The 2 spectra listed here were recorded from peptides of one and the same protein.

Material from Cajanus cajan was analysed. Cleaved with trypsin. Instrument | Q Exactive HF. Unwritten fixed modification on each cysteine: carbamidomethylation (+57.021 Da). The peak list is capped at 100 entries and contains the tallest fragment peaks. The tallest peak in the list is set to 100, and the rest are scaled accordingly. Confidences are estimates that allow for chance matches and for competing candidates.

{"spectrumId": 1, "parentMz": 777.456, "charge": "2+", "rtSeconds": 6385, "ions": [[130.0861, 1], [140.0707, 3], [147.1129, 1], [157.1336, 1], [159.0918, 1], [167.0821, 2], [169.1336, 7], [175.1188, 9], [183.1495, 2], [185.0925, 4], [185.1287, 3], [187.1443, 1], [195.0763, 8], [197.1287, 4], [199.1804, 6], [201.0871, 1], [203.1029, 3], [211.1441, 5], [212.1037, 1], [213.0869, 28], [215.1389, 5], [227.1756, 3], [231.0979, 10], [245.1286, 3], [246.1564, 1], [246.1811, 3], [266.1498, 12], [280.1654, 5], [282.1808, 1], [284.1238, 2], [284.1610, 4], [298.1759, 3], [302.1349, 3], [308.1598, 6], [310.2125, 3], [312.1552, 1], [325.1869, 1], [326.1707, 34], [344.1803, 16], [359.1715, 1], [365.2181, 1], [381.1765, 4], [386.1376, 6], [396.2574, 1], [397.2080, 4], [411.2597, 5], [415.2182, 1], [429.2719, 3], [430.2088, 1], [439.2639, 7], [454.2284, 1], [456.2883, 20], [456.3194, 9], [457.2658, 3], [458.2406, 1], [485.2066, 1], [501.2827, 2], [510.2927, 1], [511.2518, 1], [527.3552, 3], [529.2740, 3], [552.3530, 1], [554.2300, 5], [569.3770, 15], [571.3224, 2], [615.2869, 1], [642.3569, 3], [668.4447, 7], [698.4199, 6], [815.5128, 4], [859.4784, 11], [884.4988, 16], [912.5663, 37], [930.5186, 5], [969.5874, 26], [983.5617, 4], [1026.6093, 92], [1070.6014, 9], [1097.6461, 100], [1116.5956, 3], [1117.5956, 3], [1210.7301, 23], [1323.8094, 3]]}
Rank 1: ETLIAGGPFVLPLAR [confident]
Matched peaks:
157.13 → internal-IA-CO
175.12 → y1
183.15 → internal-LP-CO
185.13 → internal-IA
187.14 → internal-TL-CO
197.13 → internal-TL-H2O
199.18 → internal-LI-CO
203.10 → a2
211.14 → internal-LP
212.10 → internal-GGP
213.09 → b2-H2O
215.14 → internal-TL
227.18 → internal-LI
231.10 → b2
245.13 → internal-PF
246.16 → y2
282.18 → internal-PLA
310.21 → internal-VLP
326.17 → b3-H2O
344.18 → b3
359.17 → internal-GGPF
429.27 → a4
439.26 → y4-NH3
456.29 → y4
457.27 → b4
510.29 → b5-H2O
552.35 → y5-NH3
569.38 → y5
668.44 → y6
815.51 → y7
912.57 → y8
969.59 → y9
1026.61 → y10
1097.65 → y11
1210.73 → y12
1323.81 → y13

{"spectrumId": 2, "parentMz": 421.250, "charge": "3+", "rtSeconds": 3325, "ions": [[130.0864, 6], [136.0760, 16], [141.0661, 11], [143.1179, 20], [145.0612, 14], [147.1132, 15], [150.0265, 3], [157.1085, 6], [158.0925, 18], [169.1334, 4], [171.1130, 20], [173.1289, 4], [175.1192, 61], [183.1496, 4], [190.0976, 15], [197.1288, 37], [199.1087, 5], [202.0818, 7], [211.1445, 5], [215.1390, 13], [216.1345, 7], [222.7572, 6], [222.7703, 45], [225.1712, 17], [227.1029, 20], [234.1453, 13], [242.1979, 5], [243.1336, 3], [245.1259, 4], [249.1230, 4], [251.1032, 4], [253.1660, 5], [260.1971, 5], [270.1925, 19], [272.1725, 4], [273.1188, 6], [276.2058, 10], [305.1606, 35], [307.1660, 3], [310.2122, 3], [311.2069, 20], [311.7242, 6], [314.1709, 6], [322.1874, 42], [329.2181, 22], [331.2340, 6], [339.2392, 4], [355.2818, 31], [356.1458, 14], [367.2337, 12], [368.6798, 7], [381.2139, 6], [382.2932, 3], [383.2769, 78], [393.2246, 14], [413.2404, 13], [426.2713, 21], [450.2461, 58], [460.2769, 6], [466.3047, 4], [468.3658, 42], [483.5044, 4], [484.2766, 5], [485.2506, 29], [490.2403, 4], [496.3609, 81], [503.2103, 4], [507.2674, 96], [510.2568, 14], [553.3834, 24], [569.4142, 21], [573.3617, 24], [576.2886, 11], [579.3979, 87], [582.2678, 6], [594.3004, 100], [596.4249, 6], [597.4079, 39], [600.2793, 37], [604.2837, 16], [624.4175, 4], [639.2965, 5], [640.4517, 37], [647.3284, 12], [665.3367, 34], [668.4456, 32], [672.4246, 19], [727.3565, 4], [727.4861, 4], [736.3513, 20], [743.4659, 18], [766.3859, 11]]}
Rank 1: RIILTASGGAFR [confident]
Matched peaks:
145.06 → internal-SG
157.11 → y1-H2O
158.09 → y1-NH3
175.12 → y1
197.13 → internal-LT-H2O
202.08 → internal-SGG
215.14 → internal-LT
242.20 → a2
253.17 → b2-NH3
270.19 → b2
273.12 → internal-ASGG
305.16 → y2-NH3
322.19 → y2
355.28 → a3
383.28 → b3
393.22 → y3
450.25 → y4
468.37 → a4
490.24 → y5-NH3
496.36 → b4
507.27 → y5
569.41 → a5
576.29 → y6-H2O
579.40 → b5-H2O
594.30 → y6
597.41 → b5
640.45 → a6
647.33 → y7-H2O
665.34 → y7
668.45 → b6
766.39 → y8

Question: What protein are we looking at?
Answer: 1-deoxy-D-xylulose-5-phosphate reductoisomerase (KK1_027159, A0A151S841).

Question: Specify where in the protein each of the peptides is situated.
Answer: ETLIAGGPFVLPLAR (200-214), RIILTASGGAFR (244-255).

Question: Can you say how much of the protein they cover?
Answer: 27 out of 472 residues (6%).